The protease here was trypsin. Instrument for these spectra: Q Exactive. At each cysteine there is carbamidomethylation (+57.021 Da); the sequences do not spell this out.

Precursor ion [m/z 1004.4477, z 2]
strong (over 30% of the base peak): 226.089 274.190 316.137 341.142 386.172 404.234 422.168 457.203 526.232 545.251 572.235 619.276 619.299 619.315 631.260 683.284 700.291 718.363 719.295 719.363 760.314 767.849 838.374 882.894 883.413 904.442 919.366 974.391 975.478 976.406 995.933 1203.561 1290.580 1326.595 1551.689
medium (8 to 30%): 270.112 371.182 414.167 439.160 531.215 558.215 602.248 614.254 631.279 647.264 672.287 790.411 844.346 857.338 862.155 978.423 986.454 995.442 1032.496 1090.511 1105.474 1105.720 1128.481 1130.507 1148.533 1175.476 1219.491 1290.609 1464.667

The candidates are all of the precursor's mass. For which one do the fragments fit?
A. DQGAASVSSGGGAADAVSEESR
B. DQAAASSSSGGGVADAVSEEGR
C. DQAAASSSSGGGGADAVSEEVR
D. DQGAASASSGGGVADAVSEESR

Candidate C. The b and y ions that match come to 2 for A, 11 for B, 17 for C and 1 for D.

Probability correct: 0.99
Ions assigned: y2 (274.190); b4 (386.172); b5 (457.203); b6-H2O (526.232); y5 (619.299); b7 (631.260); b8-H2O (700.291); y6 (718.363); y17-NH3^2 (767.849); y19-H2O^2 (838.374); b10-H2O (844.346); y20^2 (882.894); y8 (904.442); b11 (919.366); y9 (975.478); b12 (976.406); precursor-H2O^2 (995.442); precursor-NH3^2 (995.933); y10 (1032.496); y13 (1203.561); b15 (1219.491); y14 (1290.580); y16 (1464.667); y17 (1551.689)